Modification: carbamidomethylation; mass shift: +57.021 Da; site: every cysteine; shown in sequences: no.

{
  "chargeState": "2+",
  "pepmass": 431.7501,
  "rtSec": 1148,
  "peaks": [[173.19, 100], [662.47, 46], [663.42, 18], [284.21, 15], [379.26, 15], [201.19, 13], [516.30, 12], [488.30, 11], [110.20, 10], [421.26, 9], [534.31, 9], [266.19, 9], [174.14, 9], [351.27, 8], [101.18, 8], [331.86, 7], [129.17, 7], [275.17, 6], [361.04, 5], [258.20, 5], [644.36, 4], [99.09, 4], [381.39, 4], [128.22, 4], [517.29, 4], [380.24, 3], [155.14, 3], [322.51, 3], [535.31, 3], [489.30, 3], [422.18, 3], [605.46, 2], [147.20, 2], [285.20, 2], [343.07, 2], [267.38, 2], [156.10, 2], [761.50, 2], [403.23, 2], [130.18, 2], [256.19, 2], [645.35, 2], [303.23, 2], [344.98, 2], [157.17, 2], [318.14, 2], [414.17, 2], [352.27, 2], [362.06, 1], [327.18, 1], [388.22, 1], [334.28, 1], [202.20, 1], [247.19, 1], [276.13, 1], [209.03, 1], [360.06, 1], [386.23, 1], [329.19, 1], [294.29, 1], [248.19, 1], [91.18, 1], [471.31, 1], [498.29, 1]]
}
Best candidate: TVGALHHK (high)
Mods: none
Calculated mass: 861.4821 Da
Bonds covered: 7 of 7
Protein match: Acetyl-CoA carboxylase, putative (Tb08.10K10.720, Q57YR7)
Residues: 706-713
Observed mass: 861.486 Da
Specificity: one end was not made by the enzyme
Order taken from the database: none
Peaks accounted for: H immonium at 110.20; y1-H2O at 129.17; y1 at 147.20; a2 at 173.19; b2 at 201.19; b3 at 258.20; y2-H2O at 266.19; y2 at 284.21; y6^2+ at 331.86; y7^2+ at 381.39; y3-H2O at 403.23; y3 at 421.26; y3 isotope at 422.18; y4-H2O at 516.30; y4 at 534.31; y4 isotope at 535.31; y5 at 605.46; y6-H2O at 644.36; y6 at 662.47; y6 isotope at 663.42; y7 at 761.50

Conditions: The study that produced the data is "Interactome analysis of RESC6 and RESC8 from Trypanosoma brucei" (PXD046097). The sample was sourced from Trypanosoma brucei. Conditions of this sample: strain: procyclic form 29-13; material: mitochondrial extract; extract: streptavidin pulldown of biotinylated proteins; genotype: parental (no TurboID). Peptides were generated by digestion with trypsin. Spectra were recorded on Orbitrap Fusion Lumos using HCD fragmentation. Fragment tolerance: 0.5 m/z.